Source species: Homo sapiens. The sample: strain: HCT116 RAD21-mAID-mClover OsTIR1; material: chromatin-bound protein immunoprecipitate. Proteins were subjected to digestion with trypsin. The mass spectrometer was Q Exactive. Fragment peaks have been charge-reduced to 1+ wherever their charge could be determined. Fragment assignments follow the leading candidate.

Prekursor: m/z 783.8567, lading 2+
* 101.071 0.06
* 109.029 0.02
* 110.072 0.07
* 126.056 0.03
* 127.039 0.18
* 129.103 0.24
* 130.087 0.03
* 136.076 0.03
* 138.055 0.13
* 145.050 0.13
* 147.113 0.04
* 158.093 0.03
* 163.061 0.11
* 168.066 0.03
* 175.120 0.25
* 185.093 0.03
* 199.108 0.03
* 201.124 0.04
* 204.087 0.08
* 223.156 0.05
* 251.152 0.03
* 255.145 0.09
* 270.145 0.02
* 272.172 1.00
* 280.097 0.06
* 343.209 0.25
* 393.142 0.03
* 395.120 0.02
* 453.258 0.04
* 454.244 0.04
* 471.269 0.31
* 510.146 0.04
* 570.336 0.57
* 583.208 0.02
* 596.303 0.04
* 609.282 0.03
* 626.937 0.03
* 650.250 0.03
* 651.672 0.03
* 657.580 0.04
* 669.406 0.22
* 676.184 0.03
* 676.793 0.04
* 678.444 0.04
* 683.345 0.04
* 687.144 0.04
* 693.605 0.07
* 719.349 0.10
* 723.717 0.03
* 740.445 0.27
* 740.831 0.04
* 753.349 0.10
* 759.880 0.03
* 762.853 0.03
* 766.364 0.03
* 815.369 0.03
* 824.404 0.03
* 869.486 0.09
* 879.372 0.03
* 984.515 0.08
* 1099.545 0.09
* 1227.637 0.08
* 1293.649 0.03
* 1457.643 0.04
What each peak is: y1 +R at 175.120, y2 +P at 272.172, y3 +A at 343.209, y4 +Q at 471.269, y5 +V at 570.336, y6 +V at 669.406, y7 +A at 740.445, y8 +E at 869.486, y9 +D at 984.515, y10 +D at 1099.545, y11 +K at 1227.637, b5 at 583.208, y1-NH3 at 158.093, y2-NH3 at 255.145, y4-H2O at 453.258, y4-NH3 at 454.244, C[Trioxidation]K internal at 280.097, Imm-Q at 101.071
Proposed sequence: TSC[Trioxidation]KDDEAVVQAPR
Estimated confidence: highly likely
PTMs: trioxidation on C3
Formula: C61H103N19O27S
Bond coverage: 11 of 13
Organism: Homo sapiens